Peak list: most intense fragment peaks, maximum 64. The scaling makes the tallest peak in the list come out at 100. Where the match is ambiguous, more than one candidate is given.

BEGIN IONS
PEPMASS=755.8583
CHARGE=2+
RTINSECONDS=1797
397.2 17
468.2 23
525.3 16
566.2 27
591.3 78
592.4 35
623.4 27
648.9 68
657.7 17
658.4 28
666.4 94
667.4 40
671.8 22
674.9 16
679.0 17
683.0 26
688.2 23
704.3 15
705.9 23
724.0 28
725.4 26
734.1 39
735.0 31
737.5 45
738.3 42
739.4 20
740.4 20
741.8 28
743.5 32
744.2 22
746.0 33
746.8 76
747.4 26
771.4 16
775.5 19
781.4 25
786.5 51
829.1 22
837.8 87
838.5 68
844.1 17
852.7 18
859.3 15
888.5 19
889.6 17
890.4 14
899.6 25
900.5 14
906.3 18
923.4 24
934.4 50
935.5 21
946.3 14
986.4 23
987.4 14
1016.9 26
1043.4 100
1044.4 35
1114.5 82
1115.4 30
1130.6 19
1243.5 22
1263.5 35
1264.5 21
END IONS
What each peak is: y9+ = 1043.4, y10+ = 1114.5, precursor-H2O++ = 746.8, y6+ = 786.5, b12+ = 1263.5, y9+ 13C = 1044.4, y10+ 13C = 1115.4, y5+ = 623.4, b8+ = 725.4, y7+ = 899.6, y8+ = 986.4, b5+ = 468.2, y11+ = 1243.5, b12+ 13C = 1264.5, b11-H2O+ = 1130.6, b9+ = 888.5, y12++ = 679.0, b4+ = 397.2, b6+ = 525.3, y8+ 13C = 987.4, y7+ 13C = 900.5
Putative peptide: GPLEAGSLYEMDTK [99%]
Mods: none; Monoisotopic mass: 1509.7021 Da; Share of listed intensity explained: 34%; Bonds covered: 9 of 13; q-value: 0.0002; Neutral mass: 1509.702 Da; Stretches of unproven order: G1-P2, E10-D12, T13-K14

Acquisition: The sample comes from Equus caballus. The digestion used trypsin. MS/MS acquired on Orbitrap Fusion. Fragments were measured at unit resolution, so match them within 0.5 m/z.